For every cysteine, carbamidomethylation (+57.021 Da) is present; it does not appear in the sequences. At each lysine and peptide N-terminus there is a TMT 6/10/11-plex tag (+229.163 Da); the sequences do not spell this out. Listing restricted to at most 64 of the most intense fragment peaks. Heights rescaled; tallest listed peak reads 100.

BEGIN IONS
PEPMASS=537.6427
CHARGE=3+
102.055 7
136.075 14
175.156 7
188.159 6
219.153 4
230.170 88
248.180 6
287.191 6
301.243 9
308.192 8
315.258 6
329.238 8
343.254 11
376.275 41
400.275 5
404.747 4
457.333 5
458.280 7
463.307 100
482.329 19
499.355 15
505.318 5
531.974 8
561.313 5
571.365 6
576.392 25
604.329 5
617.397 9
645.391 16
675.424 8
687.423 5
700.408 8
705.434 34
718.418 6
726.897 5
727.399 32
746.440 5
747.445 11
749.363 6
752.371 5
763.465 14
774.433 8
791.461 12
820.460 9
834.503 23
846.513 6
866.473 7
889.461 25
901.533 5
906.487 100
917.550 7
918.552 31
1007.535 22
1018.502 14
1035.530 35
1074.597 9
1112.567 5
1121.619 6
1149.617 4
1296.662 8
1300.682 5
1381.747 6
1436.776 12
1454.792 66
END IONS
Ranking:
1) IRYEDEISK, 99%
Elemental formula: C66[13C]8H121N15[15N]2O22
Precursor error: -1.1 ppm
Bond coverage: 7 of 8
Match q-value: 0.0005
Fragment ions: immonium E at 102.055, immonium Y at 136.075, whole tag at 230.170, a1 at 315.258, b1 at 343.254, y1 at 376.275, y2 at 463.307, b2-NH3 at 482.329, b2 at 499.355, y3 at 576.392, b3-NH3 at 645.391, y4-H2O at 687.423, y4 at 705.434, a4 at 763.465, b4-NH3 at 774.433, b4 at 791.461, y5 at 820.460, b5-NH3 at 889.461, b5 at 906.487, a6 at 1007.535, b6-NH3 at 1018.502, b6 at 1035.530, y7 at 1112.567

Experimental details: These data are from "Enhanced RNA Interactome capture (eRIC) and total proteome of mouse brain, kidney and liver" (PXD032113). The biological material was derived from Mus musculus. Organ cryosections UV-crosslinked (254 nm) or not, lysed, poly(A) RNPs captured on LNA2.T beads and RNase-eluted; SP3 digestion, TMT10plex labelling, high-pH fractionation; nano-LC C18 on Orbitrap Fusion Lumos, positive DDA. The sample: strain: C57BL/6J; genotype: wild type. Enzyme: trypsin. Source instrument: Orbitrap Fusion Lumos.